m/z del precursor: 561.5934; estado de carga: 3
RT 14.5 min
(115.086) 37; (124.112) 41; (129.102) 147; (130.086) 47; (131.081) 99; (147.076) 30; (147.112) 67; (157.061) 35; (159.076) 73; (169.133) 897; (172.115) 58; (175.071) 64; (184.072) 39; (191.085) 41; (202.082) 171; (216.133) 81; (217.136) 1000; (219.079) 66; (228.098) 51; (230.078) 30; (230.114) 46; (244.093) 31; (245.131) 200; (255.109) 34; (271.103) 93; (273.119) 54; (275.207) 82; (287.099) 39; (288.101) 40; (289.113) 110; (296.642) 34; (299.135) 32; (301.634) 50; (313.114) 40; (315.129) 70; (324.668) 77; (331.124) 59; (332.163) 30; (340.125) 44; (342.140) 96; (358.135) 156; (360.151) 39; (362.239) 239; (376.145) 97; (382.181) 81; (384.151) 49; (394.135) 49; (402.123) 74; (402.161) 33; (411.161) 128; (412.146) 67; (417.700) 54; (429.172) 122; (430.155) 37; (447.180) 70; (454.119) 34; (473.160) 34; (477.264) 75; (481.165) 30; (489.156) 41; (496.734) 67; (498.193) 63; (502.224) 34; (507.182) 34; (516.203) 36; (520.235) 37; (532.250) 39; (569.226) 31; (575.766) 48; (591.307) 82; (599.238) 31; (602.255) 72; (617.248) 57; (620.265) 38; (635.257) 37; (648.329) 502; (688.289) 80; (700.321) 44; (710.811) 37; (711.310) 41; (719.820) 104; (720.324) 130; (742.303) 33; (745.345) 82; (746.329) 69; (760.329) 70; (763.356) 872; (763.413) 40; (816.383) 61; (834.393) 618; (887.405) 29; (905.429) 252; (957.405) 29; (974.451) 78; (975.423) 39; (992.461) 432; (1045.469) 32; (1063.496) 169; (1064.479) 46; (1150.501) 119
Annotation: [(147.112, "y1"), (275.207, "y2"), (362.239, "y3"), (477.264, "y4"), (591.307, "y5"), (648.329, "y6"), (324.668, "y6^2"), (763.356, "y7"), (382.181, "y7^2"), (834.393, "y8"), (417.700, "y8^2"), (905.429, "y9"), (992.461, "y10"), (496.734, "y10^2"), (1063.496, "y11"), (532.250, "y11^2"), (575.766, "y12^2"), (719.820, "y15^2"), (245.131, "b2"), (332.163, "b3"), (620.265, "b6"), (129.102, "y1-H2O"), (130.086, "y1-NH3"), (745.345, "y7-H2O"), (746.329, "y7-NH3"), (816.383, "y8-H2O"), (974.451, "y10-H2O"), (710.811, "y15-H2O^2"), (711.310, "y15-NH3^2"), (602.255, "b6-H2O"), (760.329, "b8-H2O"), (217.136, "a2"), (131.081, "internal SA-CO"), (147.076, "internal SS-CO"), (157.061, "internal SS-H2O"), (159.076, "internal SA"), (175.071, "internal SS"), (184.072, "internal SN-H2O"), (191.085, "internal MS-CO"), (202.082, "internal SN"), (216.133, "internal SK"), (219.079, "internal MS"), (230.078, "internal ND"), (230.114, "internal ASA"), (244.093, "internal AN[Deamidated]G"), (255.109, "internal NSA-H2O"), (271.103, "internal SSN-H2O"), (273.119, "internal NSA"), (287.099, "internal N[Deamidated]GN"), (289.113, "internal SSN"), (315.129, "internal AAN[Deamidated]G"), (358.135, "internal AN[Deamidated]GN"), (360.151, "internal SNSA"), (376.145, "internal SSNS"), (402.123, "internal N[Deamidated]GND"), (720.324, "y15^2 13C")]
Possible identities:
1. IMSSNSASAAN[Deamidated]GNDSKK (near certain, 99%)
Elemental formula: C65H111N21O29S
Precursor mass error: +0.4 ppm
Explained intensity: 71%
Bonds covered: 14 of 16
From protein: Polypyrimidine tract-binding protein 1 (PTBP1, P26599)
Residues: 30-46

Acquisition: The sample analysed here came from Homo sapiens. Sample details: clinical group: histologically normal; time: adult; material: CD8+ T cells; extract: basic reversed-phase peptide fractionation; method: basic reversed-phase fractionation, LTQ Orbitrap Elite; fraction: 22. Fragmentation method: HCD.